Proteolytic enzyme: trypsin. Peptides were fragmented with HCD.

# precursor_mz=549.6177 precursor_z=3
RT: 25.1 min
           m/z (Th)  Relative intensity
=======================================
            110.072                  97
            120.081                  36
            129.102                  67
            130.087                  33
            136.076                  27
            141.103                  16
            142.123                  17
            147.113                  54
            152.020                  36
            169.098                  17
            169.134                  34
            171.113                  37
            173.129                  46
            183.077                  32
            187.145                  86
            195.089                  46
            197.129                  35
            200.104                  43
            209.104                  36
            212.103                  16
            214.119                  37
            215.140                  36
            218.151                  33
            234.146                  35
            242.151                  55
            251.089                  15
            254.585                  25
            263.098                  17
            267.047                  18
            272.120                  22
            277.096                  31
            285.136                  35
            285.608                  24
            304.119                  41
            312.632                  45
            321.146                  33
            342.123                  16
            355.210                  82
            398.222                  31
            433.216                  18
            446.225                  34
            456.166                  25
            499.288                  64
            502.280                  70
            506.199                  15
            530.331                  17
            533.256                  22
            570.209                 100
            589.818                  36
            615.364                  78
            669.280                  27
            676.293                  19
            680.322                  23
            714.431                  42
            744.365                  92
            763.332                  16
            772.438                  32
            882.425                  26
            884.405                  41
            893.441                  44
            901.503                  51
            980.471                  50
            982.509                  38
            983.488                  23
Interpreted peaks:
y1+ +K 147.11
y2+ +A 218.15
y10+ 982.51
y12++ +PV 589.82
b2+ +AP 169.10
y1-H2O+ 129.10
y1-NH3+ 130.09
a2+ 141.10
Proposed peptides:
  APNWPVGADGNRPPAK - 90%
PTMs: none; Calculated monoisotopic mass: 1645.8325 Da; Matched intensity: 12%; Bonds covered: 5 of 15; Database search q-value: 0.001; Order not shown by the fragments: A1-P2, N3-W4, P5-V6, G7-P14